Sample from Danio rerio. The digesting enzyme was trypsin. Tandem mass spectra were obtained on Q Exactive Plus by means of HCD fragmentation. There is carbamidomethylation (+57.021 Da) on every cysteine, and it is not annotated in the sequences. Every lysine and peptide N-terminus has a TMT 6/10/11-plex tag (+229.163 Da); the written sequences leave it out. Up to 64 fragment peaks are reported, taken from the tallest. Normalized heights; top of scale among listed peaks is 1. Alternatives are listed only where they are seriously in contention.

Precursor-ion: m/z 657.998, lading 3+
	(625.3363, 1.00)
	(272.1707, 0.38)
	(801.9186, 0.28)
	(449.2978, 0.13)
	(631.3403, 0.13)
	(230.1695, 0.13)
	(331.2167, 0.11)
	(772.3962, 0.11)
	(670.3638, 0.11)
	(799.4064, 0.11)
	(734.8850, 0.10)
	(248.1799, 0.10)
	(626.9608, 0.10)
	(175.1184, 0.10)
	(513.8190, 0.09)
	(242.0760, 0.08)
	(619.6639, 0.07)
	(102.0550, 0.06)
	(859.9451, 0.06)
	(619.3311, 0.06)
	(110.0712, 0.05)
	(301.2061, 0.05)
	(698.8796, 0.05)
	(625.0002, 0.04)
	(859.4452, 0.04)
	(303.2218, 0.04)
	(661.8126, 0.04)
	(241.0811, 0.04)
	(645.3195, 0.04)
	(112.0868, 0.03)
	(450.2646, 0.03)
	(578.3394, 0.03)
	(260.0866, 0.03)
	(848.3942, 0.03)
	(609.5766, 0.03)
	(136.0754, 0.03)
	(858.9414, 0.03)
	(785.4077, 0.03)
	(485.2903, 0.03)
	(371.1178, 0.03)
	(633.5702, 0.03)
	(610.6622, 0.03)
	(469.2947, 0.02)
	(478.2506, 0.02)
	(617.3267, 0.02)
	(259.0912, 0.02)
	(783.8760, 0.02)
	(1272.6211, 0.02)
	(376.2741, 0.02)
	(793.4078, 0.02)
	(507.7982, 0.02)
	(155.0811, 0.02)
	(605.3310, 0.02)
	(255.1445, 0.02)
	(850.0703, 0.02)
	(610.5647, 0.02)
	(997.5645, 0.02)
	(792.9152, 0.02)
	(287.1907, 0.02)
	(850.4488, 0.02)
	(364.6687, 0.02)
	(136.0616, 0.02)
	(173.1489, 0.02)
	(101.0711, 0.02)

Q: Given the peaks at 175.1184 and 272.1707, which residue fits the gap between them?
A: Difference 97.0523, in line with proline (P) (residue mass 97.0528).

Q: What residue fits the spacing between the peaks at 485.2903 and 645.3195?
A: The residue matching the gap of 160.0292 is cysteine (C) with carbamidomethylation, residue mass 160.0306.

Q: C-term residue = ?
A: R, that is, arginine.

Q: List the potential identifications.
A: TPGCQSPGLLRHS[+79.9663]PR, probability 0.99

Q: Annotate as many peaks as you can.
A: immonium Q at 101.0711; immonium H at 110.0712; immonium R-NH3 at 112.0868; internal-PG at 155.0811; y1 at 175.1184; tag ion at 230.1695; y2-NH3 at 255.1445; y2 at 272.1707; a1 at 303.2218; b1 at 331.2167; y4-H3PO4 at 478.2506; b3 at 485.2903; y9-H3PO4++ at 507.7982; a4 at 617.3267; p-H3PO4+++ at 625.3363; b4 at 645.3195; b11++ at 698.8796; y14-H3PO4++ at 772.3962; b13-H3PO4++ at 801.9186; b14-H3PO4++ at 850.4488

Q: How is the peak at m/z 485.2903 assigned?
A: The ion b3 accounts for m/z 485.2903: the first 3 residues (TPG), charge 1+.